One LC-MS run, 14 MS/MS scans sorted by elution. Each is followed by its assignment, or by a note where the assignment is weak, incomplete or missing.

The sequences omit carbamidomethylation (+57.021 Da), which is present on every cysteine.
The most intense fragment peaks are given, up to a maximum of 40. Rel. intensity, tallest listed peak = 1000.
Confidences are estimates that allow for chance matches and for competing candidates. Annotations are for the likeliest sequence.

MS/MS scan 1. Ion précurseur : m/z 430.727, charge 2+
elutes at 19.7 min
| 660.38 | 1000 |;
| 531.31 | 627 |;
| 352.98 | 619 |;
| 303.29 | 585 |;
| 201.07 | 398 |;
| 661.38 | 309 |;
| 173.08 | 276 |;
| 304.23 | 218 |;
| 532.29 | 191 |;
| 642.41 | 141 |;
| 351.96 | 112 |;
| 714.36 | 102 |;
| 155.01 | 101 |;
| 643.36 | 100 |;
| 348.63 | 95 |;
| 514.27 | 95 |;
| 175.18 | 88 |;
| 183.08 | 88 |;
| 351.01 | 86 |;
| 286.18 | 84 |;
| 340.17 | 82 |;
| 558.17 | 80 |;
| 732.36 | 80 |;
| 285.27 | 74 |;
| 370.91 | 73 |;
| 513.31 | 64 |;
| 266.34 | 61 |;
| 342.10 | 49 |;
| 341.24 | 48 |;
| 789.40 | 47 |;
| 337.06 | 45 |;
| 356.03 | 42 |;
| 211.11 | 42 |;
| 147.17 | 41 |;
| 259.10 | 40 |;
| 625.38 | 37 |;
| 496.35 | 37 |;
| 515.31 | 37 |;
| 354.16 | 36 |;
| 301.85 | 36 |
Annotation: 147.17 = y1+ +K, 303.29 = y2+ +R, 531.31 = y4+ +VE, 266.34 = y4++, 660.38 = y5+ +E, 789.40 = y6+ +E, 201.07 = b2+ +AE, 558.17 = b5+ +EVE, 714.36 = b6+ +R, 285.27 = y2-H2O+, 286.18 = y2-NH3+, 513.31 = y4-H2O+, 514.27 = y4-NH3+, 642.41 = y5-H2O+, 183.08 = b2-H2O+, 173.08 = a2+, 515.31 = y4-NH3+ 13C, 532.29 = y4+ 13C, 661.38 = y5+ 13C
Putative peptide: AEEVERK [good]
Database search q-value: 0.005
Stretches of unproven order: V4-E5

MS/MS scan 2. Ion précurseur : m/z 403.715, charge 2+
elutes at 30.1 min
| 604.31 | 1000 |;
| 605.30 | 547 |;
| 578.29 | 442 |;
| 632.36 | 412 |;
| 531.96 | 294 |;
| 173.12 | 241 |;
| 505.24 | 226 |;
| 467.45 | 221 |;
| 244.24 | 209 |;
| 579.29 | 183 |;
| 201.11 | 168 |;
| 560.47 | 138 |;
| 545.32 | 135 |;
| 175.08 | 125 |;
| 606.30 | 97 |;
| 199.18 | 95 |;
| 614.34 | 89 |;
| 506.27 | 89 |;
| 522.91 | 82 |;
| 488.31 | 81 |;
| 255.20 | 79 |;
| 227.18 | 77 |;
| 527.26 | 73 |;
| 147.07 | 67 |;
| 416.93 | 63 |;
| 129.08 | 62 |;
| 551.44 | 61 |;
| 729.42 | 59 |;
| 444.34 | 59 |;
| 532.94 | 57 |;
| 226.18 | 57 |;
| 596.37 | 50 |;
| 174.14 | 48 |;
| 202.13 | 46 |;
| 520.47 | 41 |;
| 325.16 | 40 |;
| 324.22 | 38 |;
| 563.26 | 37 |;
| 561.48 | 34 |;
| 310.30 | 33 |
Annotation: -
Putative peptide: unidentified

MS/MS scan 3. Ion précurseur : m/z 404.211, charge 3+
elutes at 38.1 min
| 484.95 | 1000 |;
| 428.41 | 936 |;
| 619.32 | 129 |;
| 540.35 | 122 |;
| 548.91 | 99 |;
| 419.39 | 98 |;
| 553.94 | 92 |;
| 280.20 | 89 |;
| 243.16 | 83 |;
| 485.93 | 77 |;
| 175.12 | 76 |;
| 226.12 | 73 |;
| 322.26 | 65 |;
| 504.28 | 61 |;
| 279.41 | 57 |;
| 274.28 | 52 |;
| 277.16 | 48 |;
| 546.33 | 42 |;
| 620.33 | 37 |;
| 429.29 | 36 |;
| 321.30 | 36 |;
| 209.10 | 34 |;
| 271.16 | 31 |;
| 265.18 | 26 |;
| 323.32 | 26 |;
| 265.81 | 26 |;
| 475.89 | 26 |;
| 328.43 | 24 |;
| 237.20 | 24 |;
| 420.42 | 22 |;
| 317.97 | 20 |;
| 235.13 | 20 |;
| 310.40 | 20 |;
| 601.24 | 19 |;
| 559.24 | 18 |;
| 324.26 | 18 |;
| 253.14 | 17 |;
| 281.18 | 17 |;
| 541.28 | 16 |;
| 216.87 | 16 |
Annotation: 175.12 = y1+ +R, 274.28 = y2+ +V, 504.28 = y4+ +ET, 619.32 = y5+ +D, 428.41 = y7++ +VH, 484.95 = y8++ +L, 548.91 = y9++ +Q, 243.16 = b2+ +NQ, 226.12 = b2-NH3+, 620.33 = y5+ 13C
Putative peptide: NQLVHDETVR [good]
Stretches of unproven order: V4-H5, E7-T8

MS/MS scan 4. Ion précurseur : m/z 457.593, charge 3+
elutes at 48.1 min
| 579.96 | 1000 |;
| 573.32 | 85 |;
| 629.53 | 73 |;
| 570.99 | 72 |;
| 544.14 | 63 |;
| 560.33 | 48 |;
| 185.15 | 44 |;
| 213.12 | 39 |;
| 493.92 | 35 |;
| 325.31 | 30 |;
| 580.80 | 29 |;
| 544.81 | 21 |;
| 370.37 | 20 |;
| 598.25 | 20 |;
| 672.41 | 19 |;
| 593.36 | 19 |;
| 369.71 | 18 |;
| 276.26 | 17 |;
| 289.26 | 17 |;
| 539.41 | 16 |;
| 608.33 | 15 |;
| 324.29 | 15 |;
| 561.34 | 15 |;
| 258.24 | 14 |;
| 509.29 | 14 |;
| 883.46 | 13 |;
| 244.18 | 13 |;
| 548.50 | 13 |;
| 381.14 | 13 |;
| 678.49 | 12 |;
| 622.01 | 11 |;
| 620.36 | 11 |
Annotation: 493.92 = y9++, 544.14 = y10++ +T, 579.96 = y11++ +A, 629.53 = y12++ +V, 213.12 = b2+ +IV, 570.99 = y11-H2O++, 185.15 = a2+
Putative peptide: IVATIGPATRDEK [good]
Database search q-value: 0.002
Stretches of unproven order: I5-K13

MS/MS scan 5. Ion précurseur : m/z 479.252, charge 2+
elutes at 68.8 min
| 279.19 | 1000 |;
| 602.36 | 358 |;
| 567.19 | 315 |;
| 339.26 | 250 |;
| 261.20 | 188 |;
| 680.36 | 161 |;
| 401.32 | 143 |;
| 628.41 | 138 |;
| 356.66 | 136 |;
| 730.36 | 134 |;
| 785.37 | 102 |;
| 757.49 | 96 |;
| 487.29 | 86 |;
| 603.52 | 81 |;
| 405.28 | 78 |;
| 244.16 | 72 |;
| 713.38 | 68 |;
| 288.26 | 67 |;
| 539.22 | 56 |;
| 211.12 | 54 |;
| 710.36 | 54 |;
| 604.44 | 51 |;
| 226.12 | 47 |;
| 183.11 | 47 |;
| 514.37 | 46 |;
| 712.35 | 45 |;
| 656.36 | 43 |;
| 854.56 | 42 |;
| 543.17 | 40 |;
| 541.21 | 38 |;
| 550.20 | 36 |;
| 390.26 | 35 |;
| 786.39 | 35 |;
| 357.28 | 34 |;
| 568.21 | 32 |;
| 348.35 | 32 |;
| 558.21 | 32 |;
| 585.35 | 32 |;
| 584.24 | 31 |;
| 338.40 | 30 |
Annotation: -
Putative peptide: unidentified

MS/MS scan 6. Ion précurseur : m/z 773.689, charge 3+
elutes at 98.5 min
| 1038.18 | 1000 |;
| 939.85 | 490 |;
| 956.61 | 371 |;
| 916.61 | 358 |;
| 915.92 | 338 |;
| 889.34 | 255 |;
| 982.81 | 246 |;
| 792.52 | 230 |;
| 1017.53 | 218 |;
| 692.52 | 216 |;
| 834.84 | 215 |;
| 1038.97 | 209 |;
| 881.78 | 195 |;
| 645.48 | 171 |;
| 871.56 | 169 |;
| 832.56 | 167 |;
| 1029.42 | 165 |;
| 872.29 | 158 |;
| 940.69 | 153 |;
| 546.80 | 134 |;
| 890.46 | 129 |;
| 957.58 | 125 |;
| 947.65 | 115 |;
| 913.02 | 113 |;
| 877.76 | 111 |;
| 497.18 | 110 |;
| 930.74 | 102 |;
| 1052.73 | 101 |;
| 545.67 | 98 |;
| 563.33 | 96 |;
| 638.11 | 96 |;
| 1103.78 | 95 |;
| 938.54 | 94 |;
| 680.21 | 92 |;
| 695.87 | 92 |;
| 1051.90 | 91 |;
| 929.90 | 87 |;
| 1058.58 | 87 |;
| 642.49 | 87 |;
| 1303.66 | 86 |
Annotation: -
Putative peptide: unassigned

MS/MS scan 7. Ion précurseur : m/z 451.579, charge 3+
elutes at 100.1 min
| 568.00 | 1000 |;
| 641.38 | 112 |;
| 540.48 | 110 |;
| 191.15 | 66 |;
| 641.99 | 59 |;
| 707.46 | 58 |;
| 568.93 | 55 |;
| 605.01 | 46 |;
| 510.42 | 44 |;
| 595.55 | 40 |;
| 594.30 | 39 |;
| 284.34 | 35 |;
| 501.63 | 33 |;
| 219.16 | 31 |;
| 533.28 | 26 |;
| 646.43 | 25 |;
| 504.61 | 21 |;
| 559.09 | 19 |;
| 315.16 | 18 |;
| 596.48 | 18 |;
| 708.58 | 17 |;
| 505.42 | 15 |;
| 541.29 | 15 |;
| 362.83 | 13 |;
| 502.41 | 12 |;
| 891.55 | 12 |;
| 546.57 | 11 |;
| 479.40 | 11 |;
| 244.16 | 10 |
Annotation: 533.28 = y5+, 646.43 = y6+ +I, 568.00 = y10++, 219.16 = b2+ +MS, 707.46 = b6+, 891.55 = b8+ +IA, 191.15 = a2+, 708.58 = b6+ 13C
Putative peptide: MSFVIEIAVTSR [fair]

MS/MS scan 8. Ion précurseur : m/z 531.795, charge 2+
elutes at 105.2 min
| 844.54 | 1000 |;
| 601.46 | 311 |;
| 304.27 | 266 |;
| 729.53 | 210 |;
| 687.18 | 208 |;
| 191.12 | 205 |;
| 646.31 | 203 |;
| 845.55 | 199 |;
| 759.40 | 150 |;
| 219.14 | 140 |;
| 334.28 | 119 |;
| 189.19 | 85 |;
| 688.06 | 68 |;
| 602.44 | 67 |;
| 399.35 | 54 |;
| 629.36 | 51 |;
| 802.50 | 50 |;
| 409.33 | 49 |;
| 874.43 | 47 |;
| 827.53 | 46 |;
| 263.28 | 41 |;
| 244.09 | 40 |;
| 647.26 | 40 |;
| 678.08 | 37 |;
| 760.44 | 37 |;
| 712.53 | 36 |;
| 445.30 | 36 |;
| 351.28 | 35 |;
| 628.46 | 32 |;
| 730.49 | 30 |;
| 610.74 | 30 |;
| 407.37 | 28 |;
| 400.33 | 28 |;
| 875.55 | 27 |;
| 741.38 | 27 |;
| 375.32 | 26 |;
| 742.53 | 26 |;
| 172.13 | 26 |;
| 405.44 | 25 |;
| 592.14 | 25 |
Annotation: -
Putative peptide: not identified

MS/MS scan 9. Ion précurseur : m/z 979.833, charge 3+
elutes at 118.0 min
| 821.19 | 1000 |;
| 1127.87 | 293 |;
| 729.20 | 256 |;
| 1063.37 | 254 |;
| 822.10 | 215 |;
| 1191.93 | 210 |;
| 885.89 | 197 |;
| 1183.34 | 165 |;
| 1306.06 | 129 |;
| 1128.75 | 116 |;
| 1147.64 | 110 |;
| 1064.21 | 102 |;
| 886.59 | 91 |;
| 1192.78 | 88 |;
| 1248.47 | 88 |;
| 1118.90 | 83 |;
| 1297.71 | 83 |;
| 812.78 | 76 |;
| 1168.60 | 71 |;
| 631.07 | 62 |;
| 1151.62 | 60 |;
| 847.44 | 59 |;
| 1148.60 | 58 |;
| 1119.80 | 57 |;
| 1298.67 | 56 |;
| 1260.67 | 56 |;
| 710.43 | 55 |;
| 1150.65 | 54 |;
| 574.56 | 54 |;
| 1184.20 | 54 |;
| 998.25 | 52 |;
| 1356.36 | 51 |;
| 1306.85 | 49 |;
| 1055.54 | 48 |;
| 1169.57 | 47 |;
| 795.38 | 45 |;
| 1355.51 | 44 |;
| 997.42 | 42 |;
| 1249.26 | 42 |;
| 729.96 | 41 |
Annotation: -
Putative peptide: no confident match

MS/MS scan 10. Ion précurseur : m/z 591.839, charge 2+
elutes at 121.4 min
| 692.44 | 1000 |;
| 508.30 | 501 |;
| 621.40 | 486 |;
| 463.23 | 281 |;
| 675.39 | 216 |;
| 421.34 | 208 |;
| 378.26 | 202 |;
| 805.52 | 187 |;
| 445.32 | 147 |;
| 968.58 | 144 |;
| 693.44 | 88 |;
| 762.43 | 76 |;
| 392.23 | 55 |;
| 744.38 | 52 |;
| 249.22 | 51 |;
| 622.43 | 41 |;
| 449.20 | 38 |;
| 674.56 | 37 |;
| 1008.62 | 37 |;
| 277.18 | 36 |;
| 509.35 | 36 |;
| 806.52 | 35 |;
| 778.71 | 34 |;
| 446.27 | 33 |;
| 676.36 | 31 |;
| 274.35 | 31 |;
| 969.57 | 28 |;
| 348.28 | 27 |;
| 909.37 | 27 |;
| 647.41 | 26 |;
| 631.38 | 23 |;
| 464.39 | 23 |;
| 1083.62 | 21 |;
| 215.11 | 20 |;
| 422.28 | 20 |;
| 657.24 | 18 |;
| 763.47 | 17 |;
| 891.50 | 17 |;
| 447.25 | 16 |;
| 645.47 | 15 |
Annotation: -
Putative peptide: unidentified

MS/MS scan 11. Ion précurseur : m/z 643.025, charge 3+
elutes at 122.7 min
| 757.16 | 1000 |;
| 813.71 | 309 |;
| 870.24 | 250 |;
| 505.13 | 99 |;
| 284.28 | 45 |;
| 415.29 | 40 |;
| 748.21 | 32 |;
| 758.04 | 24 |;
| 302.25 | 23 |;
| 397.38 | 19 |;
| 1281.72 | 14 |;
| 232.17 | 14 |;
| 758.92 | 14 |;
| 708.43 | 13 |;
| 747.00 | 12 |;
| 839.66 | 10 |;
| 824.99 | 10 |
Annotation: 757.16 = y13++, 505.13 = y13+++, 813.71 = y14++ +I, 870.24 = y15++ +L, 302.25 = b3+ +TSL, 415.29 = b4+ +I, 284.28 = b3-H2O+
Putative peptide: TSLIPHQLNIAHDVGRR [good]
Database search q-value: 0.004
Stretches of unproven order: T1-S2, P5-R17

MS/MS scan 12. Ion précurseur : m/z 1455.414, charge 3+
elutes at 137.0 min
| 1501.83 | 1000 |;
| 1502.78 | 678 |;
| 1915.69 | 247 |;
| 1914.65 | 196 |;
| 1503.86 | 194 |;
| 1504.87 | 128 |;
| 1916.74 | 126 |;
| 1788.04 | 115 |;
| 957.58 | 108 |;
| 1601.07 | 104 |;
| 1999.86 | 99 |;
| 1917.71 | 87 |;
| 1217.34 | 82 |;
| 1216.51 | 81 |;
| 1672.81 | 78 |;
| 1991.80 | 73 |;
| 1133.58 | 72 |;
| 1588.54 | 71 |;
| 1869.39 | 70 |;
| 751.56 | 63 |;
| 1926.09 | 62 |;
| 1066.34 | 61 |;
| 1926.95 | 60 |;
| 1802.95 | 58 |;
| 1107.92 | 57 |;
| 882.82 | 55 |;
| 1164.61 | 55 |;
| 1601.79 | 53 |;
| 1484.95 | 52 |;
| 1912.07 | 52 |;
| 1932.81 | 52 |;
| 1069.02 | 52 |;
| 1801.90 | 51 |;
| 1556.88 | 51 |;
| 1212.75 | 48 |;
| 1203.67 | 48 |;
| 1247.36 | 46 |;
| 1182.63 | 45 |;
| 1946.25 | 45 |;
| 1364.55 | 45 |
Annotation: -
Putative peptide: unidentified

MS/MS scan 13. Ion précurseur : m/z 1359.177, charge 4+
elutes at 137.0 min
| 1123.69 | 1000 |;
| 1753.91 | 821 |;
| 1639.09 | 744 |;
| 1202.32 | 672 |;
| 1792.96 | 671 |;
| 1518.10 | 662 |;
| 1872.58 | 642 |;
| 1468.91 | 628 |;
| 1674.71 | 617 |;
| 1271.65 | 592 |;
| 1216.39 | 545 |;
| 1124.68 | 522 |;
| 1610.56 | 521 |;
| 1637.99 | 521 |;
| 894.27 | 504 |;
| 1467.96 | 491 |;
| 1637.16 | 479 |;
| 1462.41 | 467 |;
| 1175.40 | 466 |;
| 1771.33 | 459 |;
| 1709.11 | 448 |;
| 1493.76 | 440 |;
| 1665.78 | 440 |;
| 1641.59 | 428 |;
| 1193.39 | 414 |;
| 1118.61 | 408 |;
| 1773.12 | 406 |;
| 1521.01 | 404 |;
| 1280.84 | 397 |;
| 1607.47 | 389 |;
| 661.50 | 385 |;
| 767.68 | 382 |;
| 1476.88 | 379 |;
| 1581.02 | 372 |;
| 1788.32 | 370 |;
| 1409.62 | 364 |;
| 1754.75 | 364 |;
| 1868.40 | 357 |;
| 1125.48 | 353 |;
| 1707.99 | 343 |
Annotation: -
Putative peptide: unidentified

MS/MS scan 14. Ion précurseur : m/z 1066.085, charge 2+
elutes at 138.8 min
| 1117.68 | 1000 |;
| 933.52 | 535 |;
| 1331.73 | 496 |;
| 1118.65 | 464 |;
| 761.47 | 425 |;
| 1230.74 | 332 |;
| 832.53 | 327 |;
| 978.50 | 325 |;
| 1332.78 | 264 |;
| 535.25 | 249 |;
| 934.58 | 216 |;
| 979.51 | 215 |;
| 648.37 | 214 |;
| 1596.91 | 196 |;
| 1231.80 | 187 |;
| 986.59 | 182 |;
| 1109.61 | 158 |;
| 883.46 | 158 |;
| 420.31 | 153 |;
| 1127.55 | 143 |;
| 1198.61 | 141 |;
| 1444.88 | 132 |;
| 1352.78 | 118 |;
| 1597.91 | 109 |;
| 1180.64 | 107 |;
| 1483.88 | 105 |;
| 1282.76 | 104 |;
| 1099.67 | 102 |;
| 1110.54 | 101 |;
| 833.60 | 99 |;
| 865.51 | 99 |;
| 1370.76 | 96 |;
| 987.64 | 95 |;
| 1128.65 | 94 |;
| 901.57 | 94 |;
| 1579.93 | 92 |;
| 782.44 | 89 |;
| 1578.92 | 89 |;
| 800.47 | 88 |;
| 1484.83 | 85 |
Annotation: -
Putative peptide: no peptide assigned

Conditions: Sample conditions: organism: Bdellovibrio bacteriovorus; material: cells; extract: sucrose gradient top fraction (soluble cytosolic proteins); method: LTQ Orbitrap Velos, CID, 120 min stepped gradient. Digestion of the proteins employed trypsin. Peptide fragmentation: CID. Fragment m/z values are accurate only to about 0.5.